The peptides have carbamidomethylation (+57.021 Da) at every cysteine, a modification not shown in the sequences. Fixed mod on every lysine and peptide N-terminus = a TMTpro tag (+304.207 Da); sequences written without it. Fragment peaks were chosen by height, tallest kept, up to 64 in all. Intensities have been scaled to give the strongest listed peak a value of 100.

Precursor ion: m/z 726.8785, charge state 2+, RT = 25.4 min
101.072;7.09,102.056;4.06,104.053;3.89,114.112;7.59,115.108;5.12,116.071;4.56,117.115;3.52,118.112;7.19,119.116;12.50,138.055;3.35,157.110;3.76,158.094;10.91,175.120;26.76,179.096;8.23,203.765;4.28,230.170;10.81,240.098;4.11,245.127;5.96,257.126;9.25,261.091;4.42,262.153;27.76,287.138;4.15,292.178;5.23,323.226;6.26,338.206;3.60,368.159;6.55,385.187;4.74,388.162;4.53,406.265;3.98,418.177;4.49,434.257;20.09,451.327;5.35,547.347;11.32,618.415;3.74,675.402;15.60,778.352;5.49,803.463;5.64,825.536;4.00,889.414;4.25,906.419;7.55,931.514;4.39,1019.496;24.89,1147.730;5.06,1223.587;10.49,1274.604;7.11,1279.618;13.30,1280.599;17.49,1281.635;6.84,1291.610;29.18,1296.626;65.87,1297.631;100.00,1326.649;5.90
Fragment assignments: 175.120 is y1+; 262.153 is y2+; 778.352 is y6+; 906.419 is y7+; 1019.496 is y8+; 434.257 is b1+; 547.347 is b2+; 675.402 is b3+; 803.463 is b4+; 931.514 is b5+; 157.110 is y1-H2O+; 158.094 is y1-NH3+; 245.127 is y2-NH3+; 406.265 is a1+; 385.187 is internal QQQ; 101.072 is Imm-Q; 102.056 is Imm-E; 104.053 is Imm-M
ID: EIQQQMESR
Estimated confidence: high, 99%
PTMs: only the fixed ones
Chemical formula: C53[13C]7H102N16[15N]2O21S
Calculated monoisotopic mass: 1451.7363 Da
Cleavages seen: 7 of 8
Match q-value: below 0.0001
Organism: Mus musculus
Order not fixed by the main ion series: M6-E7

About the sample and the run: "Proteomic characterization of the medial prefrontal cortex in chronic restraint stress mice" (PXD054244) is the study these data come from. The sample material stems from Mus musculus. Recorded for this sample: material: medial prefrontal cortex. Digestion protease: trypsin. Instrument for these spectra: Orbitrap Fusion Lumos.